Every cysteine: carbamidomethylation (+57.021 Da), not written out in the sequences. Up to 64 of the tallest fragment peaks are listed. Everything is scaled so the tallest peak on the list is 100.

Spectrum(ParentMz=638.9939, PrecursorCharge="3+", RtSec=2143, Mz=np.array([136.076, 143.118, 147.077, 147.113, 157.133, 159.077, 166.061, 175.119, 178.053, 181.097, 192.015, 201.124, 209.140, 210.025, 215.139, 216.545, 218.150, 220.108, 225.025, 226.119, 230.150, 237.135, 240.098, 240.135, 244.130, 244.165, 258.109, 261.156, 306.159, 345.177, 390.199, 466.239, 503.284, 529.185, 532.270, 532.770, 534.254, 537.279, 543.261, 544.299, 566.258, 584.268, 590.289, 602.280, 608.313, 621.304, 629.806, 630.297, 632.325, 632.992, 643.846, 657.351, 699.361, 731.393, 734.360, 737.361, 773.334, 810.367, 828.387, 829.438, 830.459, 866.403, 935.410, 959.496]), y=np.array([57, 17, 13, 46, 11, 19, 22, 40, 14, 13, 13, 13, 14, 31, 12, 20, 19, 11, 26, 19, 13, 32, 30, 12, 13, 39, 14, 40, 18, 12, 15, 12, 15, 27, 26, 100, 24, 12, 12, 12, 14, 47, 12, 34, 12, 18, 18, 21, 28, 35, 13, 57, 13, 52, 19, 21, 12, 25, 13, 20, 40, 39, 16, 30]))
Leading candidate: EQTKDPEKEVVEIENK, probability 99%
Theoretical neutral mass: 1913.9582 Da; Precursor mass error: +0.9 ppm; Matched intensity: 38%; Observed mass: 1913.960 Da
Peak assignments: 147.113 y1, 240.098 b2-H2O, 244.130 b4(2+), 258.109 b2, 261.156 y2, 345.177 int TKD, 390.199 y3, 503.284 y4, 534.254 b9-H2O(2+), 543.261 b9(2+), 544.299 y9(2+), 584.268 b5-H2O, 602.280 b5, 632.325 y5, 632.992 precursor-H2O(3+), 657.351 y11(2+), 731.393 y6, 810.367 b7-H2O, 829.438 y14(2+), 830.459 y7

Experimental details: The specimen is from Ectocarpus siliculosus. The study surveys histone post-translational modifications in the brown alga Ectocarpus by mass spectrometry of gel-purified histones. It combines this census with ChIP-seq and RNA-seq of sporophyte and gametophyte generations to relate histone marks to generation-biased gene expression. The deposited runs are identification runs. Conditions of this sample: strain: Ec32; material: histones from isolated nuclei; extract: acid-extracted histones, SDS-PAGE gel band, protease digest. Enzyme used for proteolysis: trypsin. Which instrument and fragmentation? Q Exactive HF-X and HCD.